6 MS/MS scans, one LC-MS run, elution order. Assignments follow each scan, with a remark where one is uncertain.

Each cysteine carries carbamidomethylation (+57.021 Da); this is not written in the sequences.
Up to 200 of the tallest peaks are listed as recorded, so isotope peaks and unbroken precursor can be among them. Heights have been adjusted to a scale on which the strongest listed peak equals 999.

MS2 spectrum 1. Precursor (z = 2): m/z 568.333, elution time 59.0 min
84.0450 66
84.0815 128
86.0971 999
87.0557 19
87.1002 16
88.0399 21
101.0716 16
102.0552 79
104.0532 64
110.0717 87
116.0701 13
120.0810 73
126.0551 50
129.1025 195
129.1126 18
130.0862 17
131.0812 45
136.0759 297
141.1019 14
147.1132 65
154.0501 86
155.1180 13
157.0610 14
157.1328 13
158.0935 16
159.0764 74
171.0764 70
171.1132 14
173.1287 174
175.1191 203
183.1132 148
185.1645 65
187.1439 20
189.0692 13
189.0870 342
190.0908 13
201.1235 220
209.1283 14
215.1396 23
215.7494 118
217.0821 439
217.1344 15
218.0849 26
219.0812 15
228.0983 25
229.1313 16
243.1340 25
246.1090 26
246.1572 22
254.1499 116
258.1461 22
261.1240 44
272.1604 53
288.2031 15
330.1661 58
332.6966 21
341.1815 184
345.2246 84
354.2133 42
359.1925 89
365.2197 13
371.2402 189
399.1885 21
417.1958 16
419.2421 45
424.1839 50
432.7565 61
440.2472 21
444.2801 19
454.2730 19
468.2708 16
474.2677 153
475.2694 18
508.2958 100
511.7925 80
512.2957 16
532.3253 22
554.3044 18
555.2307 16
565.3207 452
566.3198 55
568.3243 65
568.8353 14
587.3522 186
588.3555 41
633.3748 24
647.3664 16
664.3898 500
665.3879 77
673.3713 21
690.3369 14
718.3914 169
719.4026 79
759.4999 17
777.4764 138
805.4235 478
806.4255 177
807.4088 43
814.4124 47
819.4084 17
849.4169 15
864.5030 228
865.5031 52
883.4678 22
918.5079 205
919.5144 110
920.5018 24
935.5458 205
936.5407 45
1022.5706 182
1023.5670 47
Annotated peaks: immonium L/I = 86.0971, immonium L/I 13C = 87.1002, immonium H = 110.0717, immonium R = 129.1126, SA-CO internal = 131.0812, y1-NH3 = 158.0935, SA internal = 159.0764, a2 = 173.1287, y1 = 175.1191, b2-H2O = 183.1132, b2 = 201.1235, SAS-H2O internal = 228.0983, SAS internal = 246.1090, b3-H2O = 254.1499, b3 = 272.1604, y6²⁺ = 332.6966, b4-H2O = 341.1815, y3-NH3 = 354.2133, b4 = 359.1925, y3 = 371.2402, y8²⁺ = 432.7565, y9²⁺ = 468.2708, y4 = 508.2958, y10²⁺ = 511.7925, y10²⁺ 13C = 512.2957, y5 = 565.3207, y5 13C = 566.3198, y6-NH3 = 647.3664, y6 = 664.3898, y6 13C = 665.3879, y7 = 777.4764, y8 = 864.5030, y8 13C = 865.5031, y9-NH3 = 918.5079, y9-NH3 13C = 919.5144, y9 = 935.5458, y9 13C = 936.5407, y10 = 1022.5706, y10 13C = 1023.5670
Shortlist: {"ISASIVGHPVR": "high"}
Formula: C50H86N16O14 | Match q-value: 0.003

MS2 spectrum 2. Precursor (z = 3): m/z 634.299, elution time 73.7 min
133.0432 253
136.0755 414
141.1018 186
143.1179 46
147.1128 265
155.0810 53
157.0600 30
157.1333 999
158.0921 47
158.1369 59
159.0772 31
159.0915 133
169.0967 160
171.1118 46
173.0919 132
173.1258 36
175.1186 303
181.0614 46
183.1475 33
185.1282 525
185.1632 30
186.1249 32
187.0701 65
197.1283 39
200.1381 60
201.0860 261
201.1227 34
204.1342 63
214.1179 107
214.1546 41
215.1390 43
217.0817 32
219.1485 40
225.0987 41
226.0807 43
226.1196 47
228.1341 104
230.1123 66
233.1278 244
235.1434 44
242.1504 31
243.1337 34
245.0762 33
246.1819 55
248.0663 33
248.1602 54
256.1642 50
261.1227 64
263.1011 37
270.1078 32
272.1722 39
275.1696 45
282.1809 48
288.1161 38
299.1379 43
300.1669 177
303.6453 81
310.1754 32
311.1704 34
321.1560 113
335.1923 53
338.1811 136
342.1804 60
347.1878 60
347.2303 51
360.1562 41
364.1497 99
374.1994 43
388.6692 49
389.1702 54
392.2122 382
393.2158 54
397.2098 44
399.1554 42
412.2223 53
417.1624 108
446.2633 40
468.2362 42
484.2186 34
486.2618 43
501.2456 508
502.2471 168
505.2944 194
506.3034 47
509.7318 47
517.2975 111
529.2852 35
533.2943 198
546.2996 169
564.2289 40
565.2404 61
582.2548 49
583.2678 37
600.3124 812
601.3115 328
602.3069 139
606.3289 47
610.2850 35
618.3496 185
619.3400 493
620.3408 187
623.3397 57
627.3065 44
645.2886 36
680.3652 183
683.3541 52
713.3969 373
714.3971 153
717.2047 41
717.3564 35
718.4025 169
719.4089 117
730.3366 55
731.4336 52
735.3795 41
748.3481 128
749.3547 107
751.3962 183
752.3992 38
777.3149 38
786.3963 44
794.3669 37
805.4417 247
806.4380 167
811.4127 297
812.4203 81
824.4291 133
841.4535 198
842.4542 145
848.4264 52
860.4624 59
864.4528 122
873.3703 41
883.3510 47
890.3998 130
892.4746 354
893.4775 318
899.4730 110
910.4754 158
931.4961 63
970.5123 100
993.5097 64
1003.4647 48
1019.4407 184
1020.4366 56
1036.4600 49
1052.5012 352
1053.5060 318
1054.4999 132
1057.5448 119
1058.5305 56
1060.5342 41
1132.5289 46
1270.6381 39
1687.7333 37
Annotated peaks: immonium Y = 136.0755, y1-NH3 = 158.0921, immonium W = 159.0915, y1 = 175.1186, a2 = 272.1722, b2 = 300.1669, y2-NH3 = 321.1560, y2 = 338.1811, y3-NH3 = 484.2186, y3 = 501.2456, y3 13C = 502.2471, y4 = 600.3124, y4 13C = 601.3115, y5 = 713.3969, y5 13C = 714.3971, y6-NH3 = 824.4291, y6 = 841.4535, y6 13C = 842.4542, b7 = 873.3703
Shortlist: {"LWTQNDDGEQIVYYR selected as M+1": "fairly high", "LWTQN[Deamidated]DDGEQIVYYR": "very low"}
Formula: C85H122N22O28 | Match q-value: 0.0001

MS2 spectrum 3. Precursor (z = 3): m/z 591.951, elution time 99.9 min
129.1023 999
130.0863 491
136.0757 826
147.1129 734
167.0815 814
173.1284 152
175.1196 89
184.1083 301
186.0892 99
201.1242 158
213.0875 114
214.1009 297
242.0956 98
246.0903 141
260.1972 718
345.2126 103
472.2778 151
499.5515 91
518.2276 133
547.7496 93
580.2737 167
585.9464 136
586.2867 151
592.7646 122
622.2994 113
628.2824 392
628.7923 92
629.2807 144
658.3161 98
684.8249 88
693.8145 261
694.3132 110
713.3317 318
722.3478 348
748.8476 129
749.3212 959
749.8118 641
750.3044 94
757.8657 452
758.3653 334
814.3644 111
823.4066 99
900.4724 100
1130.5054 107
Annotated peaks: y1-H2O = 129.1023, y1-NH3 = 130.0863, immonium Y = 136.0757, y1 = 147.1129, b2-H2O = 242.0956, y2 = 260.1972, y4 = 472.2778, prec-H2O³⁺ = 585.9464, y11²⁺ = 622.2994, y10 = 1130.5054
Shortlist: {"QMASILAVAESYPDLK + a calcium ion in place of two protons (+37.947 Da) (site open)": "fairly high"}

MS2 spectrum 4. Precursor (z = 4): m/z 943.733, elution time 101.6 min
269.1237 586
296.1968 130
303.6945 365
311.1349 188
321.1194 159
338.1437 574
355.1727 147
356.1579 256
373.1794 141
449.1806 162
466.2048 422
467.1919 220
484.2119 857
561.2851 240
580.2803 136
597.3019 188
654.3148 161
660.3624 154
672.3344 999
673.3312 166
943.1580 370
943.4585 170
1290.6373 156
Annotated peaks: PNG internal = 269.1237, AEH internal = 338.1437, PNGS internal = 356.1579, b3-H2O = 373.1794, PNGSQ internal = 484.2119, b5 = 561.2851, b11-NH3²⁺ = 580.2803, PNGSQI internal = 597.3019, y7-H2O = 654.3148, b6 = 660.3624, y7 = 672.3344
Shortlist: {"KMMGLVSQGMILSAEHADGKLTVLTVDSSVPNGSQIG selected as M+1": "low"}

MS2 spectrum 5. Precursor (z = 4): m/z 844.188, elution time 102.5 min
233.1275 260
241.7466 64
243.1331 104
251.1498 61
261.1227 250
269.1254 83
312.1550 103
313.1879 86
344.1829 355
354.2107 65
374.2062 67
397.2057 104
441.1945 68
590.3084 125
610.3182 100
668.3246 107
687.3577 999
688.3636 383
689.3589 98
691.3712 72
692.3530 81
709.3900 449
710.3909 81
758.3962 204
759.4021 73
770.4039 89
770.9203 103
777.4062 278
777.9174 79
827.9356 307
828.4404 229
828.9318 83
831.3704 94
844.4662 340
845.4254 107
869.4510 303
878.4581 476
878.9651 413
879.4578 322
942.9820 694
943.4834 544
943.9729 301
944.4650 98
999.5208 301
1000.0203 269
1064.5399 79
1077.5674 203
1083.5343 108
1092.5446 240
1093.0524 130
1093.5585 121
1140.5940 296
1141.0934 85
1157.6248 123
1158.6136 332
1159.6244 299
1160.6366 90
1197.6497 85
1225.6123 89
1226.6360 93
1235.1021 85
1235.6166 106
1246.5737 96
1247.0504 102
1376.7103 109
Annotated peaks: EI internal = 243.1331, PVD internal = 312.1550, b3 = 313.1879, y6²⁺ = 344.1829, PLGQ[Deamidated] internal = 397.2057, Q[Deamidated]PVD internal = 441.1945, y5 = 590.3084, y6 = 687.3577, y6 13C = 688.3636, y13²⁺ = 691.3712, b7-NH3 = 692.3530, b7 = 709.3900, b7 13C = 710.3909, y7 = 758.3962, y7 13C = 759.4021, y15²⁺ = 777.4062, y16²⁺ = 827.9356, y16²⁺ 13C = 828.4404, y17-H2O²⁺ = 869.4510, y17²⁺ = 878.4581, y17²⁺ 13C = 878.9651, y18²⁺ = 942.9820, y18²⁺ 13C = 943.4834, y19²⁺ = 999.5208, y19²⁺ 13C = 1000.0203, b11 = 1077.5674, y21-H2O²⁺ = 1083.5343, y21²⁺ = 1092.5446, y21²⁺ 13C = 1093.0524, y21²⁺ 13C2 = 1093.5585, y22-NH3²⁺ = 1140.5940, y22-NH3²⁺ 13C = 1141.0934, y12 = 1225.6123, y24²⁺ = 1235.1021, b14 = 1376.7103
Shortlist: {"VVNPLGQ[Deamidated]PVDGLGEIETTATRPVEAAAPGVMQR": "medium", "VVN[Deamidated]PLGQPVDGLGEIETTATRPVEAAAPGVMQR": "very low"}

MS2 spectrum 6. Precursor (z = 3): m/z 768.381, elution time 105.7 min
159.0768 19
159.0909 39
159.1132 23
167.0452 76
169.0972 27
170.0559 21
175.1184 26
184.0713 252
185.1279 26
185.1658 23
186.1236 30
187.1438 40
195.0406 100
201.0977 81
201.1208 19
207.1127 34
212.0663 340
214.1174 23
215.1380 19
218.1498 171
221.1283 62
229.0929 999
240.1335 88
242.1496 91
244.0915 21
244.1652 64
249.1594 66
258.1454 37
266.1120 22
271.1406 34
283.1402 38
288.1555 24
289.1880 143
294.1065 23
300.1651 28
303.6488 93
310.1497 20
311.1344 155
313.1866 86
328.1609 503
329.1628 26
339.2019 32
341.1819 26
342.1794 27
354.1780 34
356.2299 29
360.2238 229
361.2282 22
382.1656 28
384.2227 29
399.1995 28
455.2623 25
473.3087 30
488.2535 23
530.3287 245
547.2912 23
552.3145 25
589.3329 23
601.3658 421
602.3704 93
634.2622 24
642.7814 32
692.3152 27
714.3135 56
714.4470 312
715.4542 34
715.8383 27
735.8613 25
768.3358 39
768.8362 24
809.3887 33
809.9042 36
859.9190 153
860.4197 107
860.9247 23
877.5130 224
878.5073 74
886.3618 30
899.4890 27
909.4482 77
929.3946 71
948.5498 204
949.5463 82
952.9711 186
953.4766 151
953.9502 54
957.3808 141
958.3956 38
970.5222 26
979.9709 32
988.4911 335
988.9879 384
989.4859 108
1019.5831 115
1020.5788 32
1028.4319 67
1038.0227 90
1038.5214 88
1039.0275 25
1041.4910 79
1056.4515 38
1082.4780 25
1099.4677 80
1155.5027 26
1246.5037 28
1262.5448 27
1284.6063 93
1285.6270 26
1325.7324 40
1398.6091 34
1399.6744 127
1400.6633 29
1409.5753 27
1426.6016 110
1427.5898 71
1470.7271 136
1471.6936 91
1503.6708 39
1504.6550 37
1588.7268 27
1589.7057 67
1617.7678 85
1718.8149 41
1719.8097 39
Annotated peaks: AS internal = 159.0768, LA internal = 185.1279, NV-CO internal = 186.1236, a2 = 201.0977, y2-NH3 = 201.1208, b2-NH3 = 212.0663, NV internal = 214.1174, y2 = 218.1498, b2 = 229.0929, VAS-H2O internal = 240.1335, LAG internal = 242.1496, NE internal = 244.0915, VAS internal = 258.1454, SVT internal = 288.1555, y3 = 289.1880, a3 = 300.1651, b3-H2O = 310.1497, b3-NH3 = 311.1344, AGIA internal = 313.1866, b3 = 328.1609, b3 13C = 329.1628, y4 = 360.2238, y4 13C = 361.2282, b4-NH3 = 382.1656, b4 = 399.1995, y5 = 473.3087, y6 = 530.3287, y7 = 601.3658, y7 13C = 602.3704, y8 = 714.4470, y8 13C = 715.4542, y15²⁺ = 735.8613, y16²⁺ = 809.3887, y17²⁺ = 859.9190, y17²⁺ 13C = 860.4197, y17²⁺ 13C2 = 860.9247, y9 = 877.5130, y18²⁺ = 909.4482, y10 = 948.5498, y10 13C = 949.5463, y19²⁺ = 952.9711, y19²⁺ 13C = 953.4766, y20-NH3²⁺ = 979.9709, y20²⁺ = 988.4911, y20²⁺ 13C = 988.9879, y20²⁺ 13C2 = 989.4859, y11 = 1019.5831, y11 13C = 1020.5788, y21²⁺ = 1038.0227, y21²⁺ 13C = 1038.5214, y21²⁺ 13C2 = 1039.0275, b11 = 1155.5027, y14 = 1399.6744, b14-NH3 = 1409.5753, b14 = 1426.6016, y15 = 1470.7271, b15 = 1589.7057, y16 = 1617.7678, y17 = 1718.8149, y17 13C = 1719.8097
Shortlist: {"NNVASVTFADNEAAYLAGIAAAK with a sodium ion in place of a proton (+21.982 Da) (unlocalised)": "fairly high"}

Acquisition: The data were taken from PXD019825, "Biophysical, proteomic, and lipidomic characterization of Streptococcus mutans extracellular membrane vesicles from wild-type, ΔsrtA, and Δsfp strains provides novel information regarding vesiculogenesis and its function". Taxonomy: Streptococcus mutans serotype C. Conditions of this sample: material: cytoplasmic membrane; medium: Terleckyj defined medium; genotype: srtA deletion. The proteins were cleaved with trypsin. Measurements were performed with Q Exactive HF as the instrument.